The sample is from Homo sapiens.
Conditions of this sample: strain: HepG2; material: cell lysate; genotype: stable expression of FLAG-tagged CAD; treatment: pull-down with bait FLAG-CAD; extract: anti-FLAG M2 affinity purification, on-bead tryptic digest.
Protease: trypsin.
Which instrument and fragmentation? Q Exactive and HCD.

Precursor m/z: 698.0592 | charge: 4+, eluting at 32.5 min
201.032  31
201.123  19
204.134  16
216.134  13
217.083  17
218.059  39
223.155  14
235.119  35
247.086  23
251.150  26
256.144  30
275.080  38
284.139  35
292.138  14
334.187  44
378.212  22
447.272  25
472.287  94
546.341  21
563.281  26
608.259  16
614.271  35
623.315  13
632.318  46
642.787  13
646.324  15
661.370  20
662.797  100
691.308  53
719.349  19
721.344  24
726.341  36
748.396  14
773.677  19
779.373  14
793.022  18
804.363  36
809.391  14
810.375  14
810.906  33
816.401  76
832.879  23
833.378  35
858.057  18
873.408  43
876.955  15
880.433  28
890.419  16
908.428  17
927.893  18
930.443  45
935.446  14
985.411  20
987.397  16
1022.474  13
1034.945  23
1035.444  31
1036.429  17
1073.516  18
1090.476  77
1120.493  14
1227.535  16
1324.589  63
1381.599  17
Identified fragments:
472.287,y4
632.318,y5
719.349,y6
816.401,y7
930.443,y8
1090.476,y9
1227.535,y10
614.271,y10++
1324.589,y11
662.797,y11++
804.363,y13++
927.893,y15++
985.411,y16++
1034.945,y17++
858.057,y21+++
218.059,b2
608.259,b5
721.344,b6
935.446,b8
1022.474,b9
201.123,internal-TV
235.119,internal-PH
247.086,internal-C(cam)N-CO
256.144,internal-PW-CO
275.080,internal-C(cam)N
284.139,internal-PW
1035.444,y17++ 13C
Call: GC(cam)PVH(cam)LVDSC(cam)PWPHC(cam)NPSC(cam)PTVR (60%) or (cam)-GC(cam)PVHLVDSC(cam)PWPHC(cam)NPSC(cam)PTVR (5%) or something unlisted (35%)
The doubt is over which residue is modified.
Neutral mass: 2788.208 Da